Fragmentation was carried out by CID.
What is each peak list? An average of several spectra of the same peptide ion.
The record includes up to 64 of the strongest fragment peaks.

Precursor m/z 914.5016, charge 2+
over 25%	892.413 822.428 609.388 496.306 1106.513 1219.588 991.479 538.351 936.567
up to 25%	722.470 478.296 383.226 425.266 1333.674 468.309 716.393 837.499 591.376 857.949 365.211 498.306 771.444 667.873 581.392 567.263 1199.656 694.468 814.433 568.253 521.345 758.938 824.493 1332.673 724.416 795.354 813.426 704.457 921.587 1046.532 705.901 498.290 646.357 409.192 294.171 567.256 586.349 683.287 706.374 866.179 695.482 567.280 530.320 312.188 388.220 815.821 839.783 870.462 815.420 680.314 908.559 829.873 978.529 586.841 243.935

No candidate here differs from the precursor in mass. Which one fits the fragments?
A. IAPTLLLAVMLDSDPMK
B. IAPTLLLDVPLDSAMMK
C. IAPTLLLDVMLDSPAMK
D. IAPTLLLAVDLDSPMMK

Choice B (IAPTLLLDVPLDSAMMK). How many b and y ions match? 9 for A, 16 for B, 13 for C and 10 for D.

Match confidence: 99%
Fragment annotation:
m/z 312.188: internal PTL
m/z 365.211: b(4)-H2O
m/z 383.226: b(4)
m/z 409.192: y(3)
m/z 425.266: internal PTLL
m/z 468.309: a(5)
m/z 478.296: b(5)-H2O
m/z 496.306: b(5)
m/z 538.351: internal PTLLL
m/z 567.263: y(5)
m/z 581.392: a(6)
m/z 591.376: b(6)-H2O
m/z 609.388: b(6)
m/z 694.468: a(7)
m/z 695.482: a(7) isotope
m/z 704.457: b(7)-H2O
m/z 722.470: b(7)
m/z 795.354: y(7)
m/z 813.426: y(15)-H2O 2+
m/z 822.428: y(15) 2+
m/z 837.499: b(8)
m/z 857.949: y(16) 2+
m/z 892.413: y(8)
m/z 908.559: a(9)
m/z 936.567: b(9)
m/z 991.479: y(9)
m/z 1106.513: y(10)
m/z 1219.588: y(11)
m/z 1332.673: y(12)